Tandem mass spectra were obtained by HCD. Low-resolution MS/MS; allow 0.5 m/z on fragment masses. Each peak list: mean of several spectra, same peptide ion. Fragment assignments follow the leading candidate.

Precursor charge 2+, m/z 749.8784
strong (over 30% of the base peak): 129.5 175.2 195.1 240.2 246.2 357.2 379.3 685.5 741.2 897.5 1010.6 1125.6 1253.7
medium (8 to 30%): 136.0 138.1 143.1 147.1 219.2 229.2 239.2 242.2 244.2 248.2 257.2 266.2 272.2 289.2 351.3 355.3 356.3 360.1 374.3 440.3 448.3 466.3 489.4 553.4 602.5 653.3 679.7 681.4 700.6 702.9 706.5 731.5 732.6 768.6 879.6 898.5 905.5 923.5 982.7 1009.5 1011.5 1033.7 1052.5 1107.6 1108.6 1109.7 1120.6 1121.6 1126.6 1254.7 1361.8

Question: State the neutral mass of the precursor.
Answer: 1497.742 Da, the result of (m/z minus 1.00728) times 2.

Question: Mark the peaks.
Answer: 246.2 is y2, 374.3 is y3, 489.4 is y4, 602.5 is y5, 731.5 is y6, 1033.7 is y9, 1120.6 is y10, 1361.8 is y13, 195.1 is b2, 266.2 is b3, 379.3 is b4, 466.3 is b5, 553.4 is b6, 681.4 is b7, 768.6 is b8, 897.5 is b9, 1010.6 is b10, 1125.6 is b11, 1253.7 is b12, 356.3 is y3-H2O, 357.2 is y3-NH3, 248.2 is b3-H2O, 448.3 is b5-H2O, 1107.6 is b11-H2O, 1108.6 is b11-NH3, 351.3 is a4, 741.2 is prec-H2O 2+, 898.5 is b9 isotope, 1011.5 is b10 isotope, 1109.7 is b11-NH3 isotope, 1121.6 is y10 isotope, 1126.6 is b11 isotope, 1254.7 is b12 isotope

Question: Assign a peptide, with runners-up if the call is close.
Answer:
* HGALSSQSELDQKV: confident, 99%

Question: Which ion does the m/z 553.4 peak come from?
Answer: For m/z 553.4, the assignment is b6: the first 6 residues (HGALSS), charge 1+.